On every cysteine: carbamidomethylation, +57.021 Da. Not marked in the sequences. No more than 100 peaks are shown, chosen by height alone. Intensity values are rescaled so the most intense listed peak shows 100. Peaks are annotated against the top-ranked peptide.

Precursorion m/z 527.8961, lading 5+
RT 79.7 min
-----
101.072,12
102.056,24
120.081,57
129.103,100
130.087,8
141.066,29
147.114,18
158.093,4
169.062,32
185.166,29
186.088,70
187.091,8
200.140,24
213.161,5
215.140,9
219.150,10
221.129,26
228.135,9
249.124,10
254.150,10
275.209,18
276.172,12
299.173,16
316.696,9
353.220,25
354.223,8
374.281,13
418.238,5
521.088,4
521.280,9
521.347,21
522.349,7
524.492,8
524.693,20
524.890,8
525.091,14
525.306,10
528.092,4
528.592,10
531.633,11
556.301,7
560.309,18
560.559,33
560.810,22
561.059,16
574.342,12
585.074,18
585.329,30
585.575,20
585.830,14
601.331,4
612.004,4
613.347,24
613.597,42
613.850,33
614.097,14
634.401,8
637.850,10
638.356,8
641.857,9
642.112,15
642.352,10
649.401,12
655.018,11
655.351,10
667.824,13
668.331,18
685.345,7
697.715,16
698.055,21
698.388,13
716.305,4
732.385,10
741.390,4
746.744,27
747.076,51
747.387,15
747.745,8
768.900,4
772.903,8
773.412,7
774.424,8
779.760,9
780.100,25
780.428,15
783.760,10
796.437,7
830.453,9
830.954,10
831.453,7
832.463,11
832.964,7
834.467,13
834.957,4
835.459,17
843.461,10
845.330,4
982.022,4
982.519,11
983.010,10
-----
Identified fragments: y1 +K = 147.11, y2 +K = 275.21, y3 +V = 374.28, y4 +F = 521.35, y5 +Q = 649.40, y7 +GE = 835.46, y7(2+) = 418.24, y11(2+) = 668.33, y12(2+) +K = 732.39, y13(2+) +K = 796.44, y15(3+) +IE = 612.00, y16(2+) +E = 982.02, y16(3+) = 655.02, y17(3+) +K = 697.72, y18(3+) +F = 746.74, y19(3+) +V = 779.76, b2 +AN = 186.09, b3 +L = 299.17, b21(3+) = 830.45, y1-H2O = 129.10, y1-NH3 = 130.09, y5-NH3(2+) = 316.70, b2-NH3 = 169.06, a2 = 158.09, p-NH3(5+) = 524.49, imm Q = 101.07, imm E = 102.06, imm F = 120.08, b2 iso1 = 187.09, y4 iso1 = 522.35, p-NH3(5+) iso1 = 524.69, p-NH3(5+) iso2 = 524.89, p-NH3(5+) iso3 = 525.09, y16(3+) iso1 = 655.35, y17(3+) iso1 = 698.06, y17(3+) iso2 = 698.39, y18(3+) iso1 = 747.08, y19(3+) iso1 = 780.10, y19(3+) iso2 = 780.43
Plausible peptides:
#1 ANLVFKEIEKKLEEEGEQFVKK | 0.99
Calculated mass: 2634.4269 Da | Explained intensity: 49% | Protein match: Sterol carrier protein 2 (SCP2, P22307) | Residues: 433-454 | Protein's organism: Homo sapiens | Order not fixed by the main ion series: A1-N2, I8-E9, L12-E15, G16-E17

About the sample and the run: Derived from Homo sapiens. The sample: extract: whole proteome; method: triplex SILAC (light/medium/heavy), basic reversed-phase fractionation, Q Exactive; silac mix: light DMSO, medium lenalidomide 1 uM, heavy lenalidomide 10 uM; fraction: 14. The protease used was trypsin. Frag. method: HCD.